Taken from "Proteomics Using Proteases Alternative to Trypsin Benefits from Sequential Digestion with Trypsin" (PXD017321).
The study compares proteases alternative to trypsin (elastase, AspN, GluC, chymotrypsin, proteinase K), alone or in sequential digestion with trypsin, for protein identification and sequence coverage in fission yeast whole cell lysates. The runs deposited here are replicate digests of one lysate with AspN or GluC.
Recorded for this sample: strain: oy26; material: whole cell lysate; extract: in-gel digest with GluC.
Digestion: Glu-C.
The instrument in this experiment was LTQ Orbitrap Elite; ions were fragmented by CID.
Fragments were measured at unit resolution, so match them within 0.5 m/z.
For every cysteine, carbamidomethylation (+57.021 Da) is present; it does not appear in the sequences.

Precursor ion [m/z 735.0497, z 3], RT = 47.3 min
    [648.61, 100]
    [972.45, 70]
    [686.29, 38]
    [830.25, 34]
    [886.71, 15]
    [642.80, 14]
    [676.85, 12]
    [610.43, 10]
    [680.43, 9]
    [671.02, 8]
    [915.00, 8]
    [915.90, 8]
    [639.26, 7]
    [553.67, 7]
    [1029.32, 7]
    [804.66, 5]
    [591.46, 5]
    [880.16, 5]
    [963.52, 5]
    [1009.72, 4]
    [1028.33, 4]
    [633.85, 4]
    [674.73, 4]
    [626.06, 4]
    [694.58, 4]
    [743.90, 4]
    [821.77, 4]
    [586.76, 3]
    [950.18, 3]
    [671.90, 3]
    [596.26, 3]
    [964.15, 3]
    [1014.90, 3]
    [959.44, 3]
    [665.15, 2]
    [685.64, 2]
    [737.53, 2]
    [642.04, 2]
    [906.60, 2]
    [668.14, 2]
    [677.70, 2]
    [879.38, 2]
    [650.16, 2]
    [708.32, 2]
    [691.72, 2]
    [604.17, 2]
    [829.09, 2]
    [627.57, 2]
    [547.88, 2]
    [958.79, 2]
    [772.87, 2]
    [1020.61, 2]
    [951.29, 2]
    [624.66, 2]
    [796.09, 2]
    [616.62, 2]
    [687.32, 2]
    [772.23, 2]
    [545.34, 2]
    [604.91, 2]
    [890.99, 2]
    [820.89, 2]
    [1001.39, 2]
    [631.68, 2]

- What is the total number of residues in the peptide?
  21 residues in total.

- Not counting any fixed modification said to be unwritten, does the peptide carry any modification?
  No modifications to list.

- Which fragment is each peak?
  596.26 b6; 830.25 b16++; 886.71 b17++ +L; 610.43 b18+++ +G; 972.45 b19++ +N; 648.61 b19+++; 686.29 b20+++ +L; 680.43 b20-H2O+++ or b20-NH3+++

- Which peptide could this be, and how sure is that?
  GKTHGDRTAAVRHVGDLGNLE (0.99)

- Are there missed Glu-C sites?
  Count: 0.

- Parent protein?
  Superoxide dismutase [Cu-Zn] (sod1, P28758), residues 69 to 89.

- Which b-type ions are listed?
  b6, b16, b17, b18, b19 and b20.